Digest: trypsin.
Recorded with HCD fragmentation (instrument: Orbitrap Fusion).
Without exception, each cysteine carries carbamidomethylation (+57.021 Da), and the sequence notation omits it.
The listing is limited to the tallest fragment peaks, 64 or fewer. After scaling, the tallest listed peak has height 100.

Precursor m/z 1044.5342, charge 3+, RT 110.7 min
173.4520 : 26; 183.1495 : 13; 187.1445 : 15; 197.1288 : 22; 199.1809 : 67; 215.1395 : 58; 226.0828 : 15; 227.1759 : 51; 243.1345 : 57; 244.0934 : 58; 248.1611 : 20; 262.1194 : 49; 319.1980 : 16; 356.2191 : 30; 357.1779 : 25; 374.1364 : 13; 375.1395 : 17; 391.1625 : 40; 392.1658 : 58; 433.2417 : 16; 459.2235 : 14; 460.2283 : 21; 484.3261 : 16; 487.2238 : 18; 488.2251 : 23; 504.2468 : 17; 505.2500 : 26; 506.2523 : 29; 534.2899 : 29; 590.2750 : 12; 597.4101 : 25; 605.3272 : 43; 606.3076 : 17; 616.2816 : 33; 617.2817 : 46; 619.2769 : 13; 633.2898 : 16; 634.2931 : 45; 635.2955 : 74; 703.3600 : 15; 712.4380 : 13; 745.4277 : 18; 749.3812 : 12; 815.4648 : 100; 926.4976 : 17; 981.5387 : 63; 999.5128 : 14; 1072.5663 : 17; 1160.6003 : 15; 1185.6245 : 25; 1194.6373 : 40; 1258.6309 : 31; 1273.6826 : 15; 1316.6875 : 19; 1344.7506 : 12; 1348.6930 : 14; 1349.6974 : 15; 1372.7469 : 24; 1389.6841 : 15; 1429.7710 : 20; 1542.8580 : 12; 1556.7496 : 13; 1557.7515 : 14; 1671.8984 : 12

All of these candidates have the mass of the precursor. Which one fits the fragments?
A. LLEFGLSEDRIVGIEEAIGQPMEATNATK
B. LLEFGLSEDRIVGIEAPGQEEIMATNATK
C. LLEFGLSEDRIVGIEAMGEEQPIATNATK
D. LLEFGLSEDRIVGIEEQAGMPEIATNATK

Option C.

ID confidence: very strong, 99%
Peak assignments: y8 (815.4648), a2 (199.1809), b2 (227.1759), y6 (605.3272), y12 (1258.6309), b3 (356.2191), y5 (534.2899), b12 (1372.7469), b13 (1429.7710), y2 (248.1611), y9-NH3 (926.4976), y10 (1072.5663), y4 (433.2417), y3 (319.1980), y13 (1389.6841), b10 (1160.6003), b11 (1273.6826), b14 (1542.8580), a12 (1344.7506), b15 (1671.8984)